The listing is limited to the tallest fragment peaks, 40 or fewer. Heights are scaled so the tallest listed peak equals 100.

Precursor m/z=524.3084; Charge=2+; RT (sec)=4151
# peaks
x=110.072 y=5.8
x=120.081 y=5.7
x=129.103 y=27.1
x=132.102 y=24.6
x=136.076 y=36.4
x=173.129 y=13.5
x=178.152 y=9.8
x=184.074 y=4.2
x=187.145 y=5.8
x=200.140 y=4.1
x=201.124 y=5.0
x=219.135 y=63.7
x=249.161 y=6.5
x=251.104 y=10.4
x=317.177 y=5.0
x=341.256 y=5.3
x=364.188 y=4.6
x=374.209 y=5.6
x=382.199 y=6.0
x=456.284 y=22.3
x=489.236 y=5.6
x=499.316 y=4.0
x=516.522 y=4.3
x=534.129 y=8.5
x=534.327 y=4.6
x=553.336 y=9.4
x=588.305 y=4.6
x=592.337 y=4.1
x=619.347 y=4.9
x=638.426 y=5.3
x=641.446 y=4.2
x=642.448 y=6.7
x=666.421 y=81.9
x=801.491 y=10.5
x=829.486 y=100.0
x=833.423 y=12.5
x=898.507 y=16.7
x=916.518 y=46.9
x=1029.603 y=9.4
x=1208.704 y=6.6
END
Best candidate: KLVDPLYSI
How sure: 99%
Could also be: nothing close
Modified residues: none
Molecular formula: C50H82N10O14
Precursor error: +1.0 ppm
Share of listed intensity explained: 75%
Protein: Glucosamine-6-phosphate deaminase 1 (GNPDA1, P46926)
Neutral mass: 1046.602 Da
Stretches of unproven order: K1-V3
Identified fragments:
y1+: 132.102
y2+: 219.135
y3+: 382.199
y5+: 592.337
b3+: 341.256
b4+: 456.284
b5+: 553.336
b6+: 666.421
b7+: 829.486
b8+: 916.518
y2-H2O+: 201.124
y3-H2O+: 364.188
b8-H2O+: 898.507
a6+: 638.426
a7+: 801.491
internal YS: 251.104
internal PLY: 374.209
internal DPLY: 489.236
imm(Y): 136.076

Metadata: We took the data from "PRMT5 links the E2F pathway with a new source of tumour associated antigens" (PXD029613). The sample was taken from Homo sapiens. Immunopeptidomics of HLA class I peptides from HCT116 colon cancer cells treated with the PRMT5 inhibitor T1-44 or DMSO vehicle. The aim is to find retained-intron-derived peptides presented on MHC class I after PRMT5 inhibition. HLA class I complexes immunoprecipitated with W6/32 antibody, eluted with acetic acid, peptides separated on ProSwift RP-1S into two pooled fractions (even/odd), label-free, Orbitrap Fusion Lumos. Sample details: strain: HCT116; material: colon cancer cells. Note that the peptides were measured with no protease digestion. The instrument used was Orbitrap Fusion Lumos.